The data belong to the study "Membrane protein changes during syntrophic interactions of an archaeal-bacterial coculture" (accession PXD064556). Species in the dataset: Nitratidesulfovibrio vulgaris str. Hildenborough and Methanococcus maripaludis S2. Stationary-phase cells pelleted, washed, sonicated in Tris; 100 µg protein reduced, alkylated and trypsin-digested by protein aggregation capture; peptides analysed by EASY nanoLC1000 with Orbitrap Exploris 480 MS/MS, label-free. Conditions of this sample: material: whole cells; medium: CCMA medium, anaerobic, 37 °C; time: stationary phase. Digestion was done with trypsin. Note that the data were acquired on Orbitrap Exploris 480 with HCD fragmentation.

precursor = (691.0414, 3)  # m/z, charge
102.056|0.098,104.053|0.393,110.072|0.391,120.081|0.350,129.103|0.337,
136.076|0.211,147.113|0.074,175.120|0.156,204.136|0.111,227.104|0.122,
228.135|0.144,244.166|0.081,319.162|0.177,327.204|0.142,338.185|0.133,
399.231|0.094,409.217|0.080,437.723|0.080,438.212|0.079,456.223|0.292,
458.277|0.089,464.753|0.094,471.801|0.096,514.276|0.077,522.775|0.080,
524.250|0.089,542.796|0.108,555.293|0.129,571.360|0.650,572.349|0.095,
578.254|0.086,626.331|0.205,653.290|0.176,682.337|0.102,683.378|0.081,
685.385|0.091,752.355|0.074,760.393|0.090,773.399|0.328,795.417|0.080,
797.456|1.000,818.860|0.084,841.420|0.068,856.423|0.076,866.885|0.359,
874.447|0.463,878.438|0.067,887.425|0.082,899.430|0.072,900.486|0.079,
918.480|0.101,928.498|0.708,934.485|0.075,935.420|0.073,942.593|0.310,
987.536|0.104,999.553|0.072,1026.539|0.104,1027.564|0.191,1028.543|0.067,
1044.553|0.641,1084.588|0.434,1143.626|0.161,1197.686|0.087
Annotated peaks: y1 (147.113); y2 (204.136); y3 (319.162); y4 (456.223); y5 (555.293); y6 (626.331); y7 (773.399); y8 (874.447); y8++ (437.723); y9 (987.536); y10 (1044.553); y10++ (522.775); y11 (1143.626); b4 (458.277); b5 (571.360); b7 (797.456); b7++ (399.231); b8 (928.498); b8++ (464.753); b9 (1027.564); b10 (1084.588); b10++ (542.796); b11 (1197.686); b17++ (934.485); y1-H2O (129.103); y4-H2O (438.212); y10-H2O (1026.539); internal-PE (227.104); imm. E (102.056); imm. M (104.053); imm. H (110.072); imm. F (120.081)
Putative peptide: RSTILPEMVGLTFAVHN[+0.9840]GK
Estimated confidence: high, 99%
Other contenders: none found
Modifications: deamidation on N17 | Molecular formula: C92H151N25O27S | Error: +4.4 ppm | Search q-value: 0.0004 | Protein: Small ribosomal subunit protein uS19 (rpsS, Q72CH6) | Location: 37-55 | Observed mass: 2070.102 Da